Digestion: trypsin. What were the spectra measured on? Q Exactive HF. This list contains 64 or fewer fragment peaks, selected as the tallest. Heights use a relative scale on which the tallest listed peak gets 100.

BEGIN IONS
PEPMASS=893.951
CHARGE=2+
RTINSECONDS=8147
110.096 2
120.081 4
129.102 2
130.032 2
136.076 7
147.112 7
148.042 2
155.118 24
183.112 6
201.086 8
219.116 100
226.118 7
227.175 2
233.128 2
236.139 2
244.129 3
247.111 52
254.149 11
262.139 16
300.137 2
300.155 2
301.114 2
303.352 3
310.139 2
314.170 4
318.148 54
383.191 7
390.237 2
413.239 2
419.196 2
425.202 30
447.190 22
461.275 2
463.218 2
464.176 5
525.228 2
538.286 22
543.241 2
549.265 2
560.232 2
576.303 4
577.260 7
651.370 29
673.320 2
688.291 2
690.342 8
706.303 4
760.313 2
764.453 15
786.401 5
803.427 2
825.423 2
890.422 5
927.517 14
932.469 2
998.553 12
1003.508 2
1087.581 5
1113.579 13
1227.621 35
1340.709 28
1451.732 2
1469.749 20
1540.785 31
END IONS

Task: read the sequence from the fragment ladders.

Precursor record: m/z 893.951 | charge 2+ | neutral mass 1785.887 Da.

y series, reading in from the C-terminus, initial value water plus a proton (19.018):
y1 147.112: +128.094 = K
y2 262.139: +115.027 = D
y3 425.202: +163.063 = Y
y4 538.286: +113.084 = L/I
y5 651.370: +113.084 = L/I
y6 764.453: +113.083 = L/I
y7 927.517: +163.064 = Y
y8 998.553: +71.036 = A
y9 1113.579: +115.026 = D
y10 1227.621: +114.042 = N
y11 1340.709: +113.088 = L/I
y12 1469.749: +129.040 = E
y13 1540.785: +71.036 = A
Difference between MH+ and the last y ion: 246.11 = a gap (could be M(+15.99) + V, in either order)

In the b series, reading runs from the N-terminus and begins at a proton (1.007):
b2 247.111: +246.104 = a gap (could be M(+15.99) + V, in either order)
b3 318.148: +71.037 = A
b4 447.190: +129.042 = E

What the steps support is <246.104>AELNDAYLLLYDK; they leave the rest open. Leu and Ile weigh the same, so both are written L.

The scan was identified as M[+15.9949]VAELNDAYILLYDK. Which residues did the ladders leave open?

246.104: M[+15.9949]V, 246.104 by calculation
Its calculated mass is 1785.886 Da, and the precursor gives 1785.887.

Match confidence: very high, 99%
Explained peaks: y1 +K = 147.112; y2 +D = 262.139; y3 +Y = 425.202; y4 +L = 538.286; y5 +L = 651.370; y6 +I = 764.453; y7 +Y = 927.517; y8 +A = 998.553; y9 +D = 1113.579; y10 +N = 1227.621; y11 +L = 1340.709; y12 +E = 1469.749; y13 +A = 1540.785; b2 +M[+15.9949]V = 247.111; b3 +A = 318.148; b4 +E = 447.190; y1-H2O = 129.102; y2-H2O = 244.129; y12-H2O = 1451.732; b2-CH4SO = 183.112; b3-CH4SO = 254.149; b3-H2O = 300.137; b4-CH4SO = 383.191; a2 = 219.116; a4 = 419.196; int. AE = 201.086; int. IL = 227.175; int. VAE = 300.155; int. NDA = 301.114; int. AEL = 314.170; int. YIL = 390.237; int. VAEL = 413.239; int. AYIL = 461.275; int. DAYI = 463.218; int. NDAY = 464.176; imm. Y = 136.076